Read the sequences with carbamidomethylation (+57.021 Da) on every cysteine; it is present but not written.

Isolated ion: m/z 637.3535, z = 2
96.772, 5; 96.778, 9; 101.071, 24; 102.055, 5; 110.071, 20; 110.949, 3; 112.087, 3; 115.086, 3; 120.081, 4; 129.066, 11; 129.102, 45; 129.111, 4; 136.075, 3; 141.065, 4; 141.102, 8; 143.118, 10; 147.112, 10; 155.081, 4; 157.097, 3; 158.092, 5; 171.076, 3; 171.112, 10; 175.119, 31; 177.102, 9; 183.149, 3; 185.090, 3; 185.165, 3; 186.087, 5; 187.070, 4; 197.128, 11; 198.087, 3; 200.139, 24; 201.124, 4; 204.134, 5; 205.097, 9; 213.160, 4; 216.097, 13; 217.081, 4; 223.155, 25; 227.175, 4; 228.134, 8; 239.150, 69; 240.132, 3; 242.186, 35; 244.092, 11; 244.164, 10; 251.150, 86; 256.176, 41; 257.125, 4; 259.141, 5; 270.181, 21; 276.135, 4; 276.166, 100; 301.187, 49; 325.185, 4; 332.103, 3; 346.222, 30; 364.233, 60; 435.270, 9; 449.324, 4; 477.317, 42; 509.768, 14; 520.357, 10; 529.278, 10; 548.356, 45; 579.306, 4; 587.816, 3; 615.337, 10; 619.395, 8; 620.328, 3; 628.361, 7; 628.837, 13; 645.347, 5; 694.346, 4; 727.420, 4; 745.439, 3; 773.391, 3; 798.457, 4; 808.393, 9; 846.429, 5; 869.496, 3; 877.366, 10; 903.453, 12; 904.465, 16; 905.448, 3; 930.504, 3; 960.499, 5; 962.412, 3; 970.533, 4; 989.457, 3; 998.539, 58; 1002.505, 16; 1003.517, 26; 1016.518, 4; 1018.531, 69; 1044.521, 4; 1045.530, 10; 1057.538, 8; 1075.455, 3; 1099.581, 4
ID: VRPINFAAETR [almost certain, 99%]
Mods: none
Error: -1.1 ppm
Intensity explained: 33%
Bond coverage: 9 of 10
Peptide ends: one end was not made by the enzyme
Identified fragments:
ion	m/z
E immonium	102.055
R-NH3 immonium	112.087
F immonium	120.081
R immonium	129.111
y1-NH3	158.092
y1	175.119
b2-NH3	239.150
b2	256.176
y2-NH3	259.141
y2	276.166
int(PIN)	325.185
y9²⁺	509.768
y10-NH3²⁺	579.306
y10²⁺	587.816
precursor-NH3²⁺	628.837
y6	694.346
b6	727.420
b7	798.457
y7	808.393
b8	869.496
b9	998.539
y9	1018.531
b10	1099.581

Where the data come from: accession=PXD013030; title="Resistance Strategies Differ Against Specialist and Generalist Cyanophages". Sample conditions: organism: Synechococcus; treatment: cyanophage infection. Digestion was done with trypsin. MS2 spectra: HCD, acquired on Q Exactive.